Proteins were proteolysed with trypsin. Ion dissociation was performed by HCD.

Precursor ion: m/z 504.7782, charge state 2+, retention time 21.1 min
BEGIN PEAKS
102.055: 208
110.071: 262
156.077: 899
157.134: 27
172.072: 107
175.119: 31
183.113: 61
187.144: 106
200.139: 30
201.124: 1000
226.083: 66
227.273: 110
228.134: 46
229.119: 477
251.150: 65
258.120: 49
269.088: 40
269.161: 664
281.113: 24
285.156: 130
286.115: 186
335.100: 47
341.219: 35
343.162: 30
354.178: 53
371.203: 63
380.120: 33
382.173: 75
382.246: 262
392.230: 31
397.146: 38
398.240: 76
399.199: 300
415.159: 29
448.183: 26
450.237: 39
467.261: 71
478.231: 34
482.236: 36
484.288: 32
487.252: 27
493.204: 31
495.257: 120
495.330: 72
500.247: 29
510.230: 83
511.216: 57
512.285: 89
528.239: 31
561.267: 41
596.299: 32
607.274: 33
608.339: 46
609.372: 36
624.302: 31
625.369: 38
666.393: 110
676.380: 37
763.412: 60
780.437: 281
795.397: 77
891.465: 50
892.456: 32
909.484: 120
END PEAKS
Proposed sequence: VENGNIILH, 0.99
Modified residues: none; Formula: C44H73N13O14; Monoisotopic mass: 1007.5400 Da; Explained intensity: 76%; Backbone bonds with an ion: 8 of 8; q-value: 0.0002; Neutral mass: 1007.542 Da; Specificity: one end was not made by the enzyme
Peak identities: 102.055 -> imm(E) | 110.071 -> imm(H) | 156.077 -> y1 | 172.072 -> int NG | 200.139 -> int NI-CO | 201.124 -> a2 | 228.134 -> int NI | 229.119 -> b2 | 251.150 -> y2-H2O | 269.161 -> y2 | 285.156 -> int GNI | 286.115 -> int NGN | 341.219 -> int NII | 343.162 -> b3 | 382.173 -> b4-H2O | 382.246 -> y3 | 398.240 -> int GNII | 399.199 -> int NGNI | 415.159 -> int ENGN | 495.330 -> y4 | 609.372 -> y5 | 666.393 -> y6 | 763.412 -> y7-NH3 | 780.437 -> y7 | 891.465 -> y8-H2O | 892.456 -> y8-NH3 | 909.484 -> y8